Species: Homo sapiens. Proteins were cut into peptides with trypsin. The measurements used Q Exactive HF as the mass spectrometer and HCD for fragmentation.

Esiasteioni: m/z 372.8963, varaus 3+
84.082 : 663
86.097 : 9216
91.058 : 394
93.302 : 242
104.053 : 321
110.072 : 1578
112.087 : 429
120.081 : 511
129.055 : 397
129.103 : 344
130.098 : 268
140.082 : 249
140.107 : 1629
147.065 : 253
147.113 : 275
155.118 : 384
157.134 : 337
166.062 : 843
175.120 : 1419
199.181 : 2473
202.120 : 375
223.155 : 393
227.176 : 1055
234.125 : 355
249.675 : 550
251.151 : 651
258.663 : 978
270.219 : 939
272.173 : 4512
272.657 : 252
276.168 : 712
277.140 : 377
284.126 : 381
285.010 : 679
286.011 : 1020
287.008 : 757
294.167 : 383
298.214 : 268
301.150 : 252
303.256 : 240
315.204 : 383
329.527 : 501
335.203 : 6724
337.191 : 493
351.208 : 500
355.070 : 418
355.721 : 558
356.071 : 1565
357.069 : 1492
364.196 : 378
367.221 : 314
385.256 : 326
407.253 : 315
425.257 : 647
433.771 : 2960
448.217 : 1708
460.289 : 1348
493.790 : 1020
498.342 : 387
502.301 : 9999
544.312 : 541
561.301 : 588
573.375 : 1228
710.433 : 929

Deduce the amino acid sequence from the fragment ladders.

The uncharged mass of the precursor at m/z 372.8963 (3+) is 1115.667 Da.

y series, C-terminal end first, starting from the mass of water plus a proton (19.018):
y1 175.120: +156.102 = R
y2 276.168: +101.048 = T
y? 460.289: +184.121 = perhaps A + L/I (order unknown)
y? 573.375: +113.086 = L/I
y? 710.433: +137.058 = H
Between the last y ion and the whole peptide (MH+): 406.24 = an unassigned stretch

b ladder, starting at 1.007 for a proton, read from the N-terminus:
b2 251.151: +250.144 = perhaps H + L/I (order unknown)
b3 407.253: +156.102 = R
b4 544.312: +137.059 = H

Sequence with mass gaps: {250.144}RHL{184.121}TR. L is written for L/I.

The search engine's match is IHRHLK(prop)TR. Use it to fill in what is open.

250.144 Da is IH, whose residues add up to 250.143.
184.121 Da is K(prop), whose residues add up to 184.121.
Total: 1115.668 Da calculated, 1115.667 Da from the precursor.

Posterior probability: 90%
Ion assignments:
86.10  Imm-L/I
110.07  Imm-H
112.09  Imm-R-17
175.12  y1
223.16  a2
251.15  b2
270.22  int LK(prop)-28
272.66  b4(2+)
276.17  y2
294.17  int HR
298.21  int LK(prop)
335.20  y7(3+)
355.72  y5(2+)
367.22  precursor-17(3+)
407.25  b3
425.26  y6-17(2+)
433.77  y6(2+)
460.29  y3
493.79  y7-17(2+)
502.30  y7(2+)
544.31  b4
573.38  y4
710.43  y5